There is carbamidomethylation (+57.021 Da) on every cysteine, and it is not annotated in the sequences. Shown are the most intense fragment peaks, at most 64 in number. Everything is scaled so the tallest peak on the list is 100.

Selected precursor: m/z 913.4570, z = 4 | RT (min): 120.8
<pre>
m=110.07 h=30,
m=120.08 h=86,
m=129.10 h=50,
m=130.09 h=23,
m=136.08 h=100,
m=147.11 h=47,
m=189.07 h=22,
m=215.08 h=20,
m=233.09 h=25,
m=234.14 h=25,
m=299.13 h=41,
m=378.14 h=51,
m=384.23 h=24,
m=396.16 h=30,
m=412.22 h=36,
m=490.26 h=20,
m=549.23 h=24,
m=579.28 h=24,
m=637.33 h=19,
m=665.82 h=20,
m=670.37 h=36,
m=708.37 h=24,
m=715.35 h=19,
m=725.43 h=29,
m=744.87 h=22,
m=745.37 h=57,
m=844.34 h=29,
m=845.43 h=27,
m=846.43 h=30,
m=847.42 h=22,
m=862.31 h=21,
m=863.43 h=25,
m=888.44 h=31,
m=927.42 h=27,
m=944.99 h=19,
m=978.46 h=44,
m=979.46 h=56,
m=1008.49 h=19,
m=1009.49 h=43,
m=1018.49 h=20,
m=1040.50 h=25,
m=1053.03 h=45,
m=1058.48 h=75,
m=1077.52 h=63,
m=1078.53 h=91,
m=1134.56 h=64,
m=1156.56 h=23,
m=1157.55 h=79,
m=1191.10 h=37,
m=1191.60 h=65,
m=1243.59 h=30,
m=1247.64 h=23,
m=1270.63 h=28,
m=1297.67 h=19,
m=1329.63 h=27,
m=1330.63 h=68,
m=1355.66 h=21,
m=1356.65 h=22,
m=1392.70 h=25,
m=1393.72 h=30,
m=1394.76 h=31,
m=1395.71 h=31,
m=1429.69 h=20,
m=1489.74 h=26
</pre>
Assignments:
ion	m/z
y1 +K	147.11
y2 +S	234.14
y6	725.43
y15(2+)	888.44
y16(2+) +I	944.99
y18(2+) +SE	1053.03
y19(2+) +Y	1134.56
y20(2+) +L	1191.10
y21(2+) +I	1247.64
b5	549.23
b10	1058.48
b11 +V	1157.55
b12 +I	1270.63
y1-H2O	129.10
y1-NH3	130.09
b8-H2O	844.34
b24-H2O(2+)	1329.63
int SNP	299.13
imm(H)	110.07
imm(F)	120.08
imm(Y)	136.08
y20(2+) isotope	1191.60
Candidate sequences: {"YPSSNPESPVVILYSEIGHEEFSNIHHQLISK": "very likely"}
PTMs: none | Formula: C165H248N42O52 | Error: -1.7 ppm | Backbone bonds with an ion: 11 of 31 | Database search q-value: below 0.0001 | Precursor neutral mass: 3649.799 Da | Order not fixed by the main ion series: Y1-N5, P6-V10, S15-E16, G18-H26, H27-I30

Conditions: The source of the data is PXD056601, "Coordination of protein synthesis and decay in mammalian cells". The sample derives from Mus musculus. Protease: trypsin. Data were collected with HCD fragmentation on Orbitrap Exploris 480.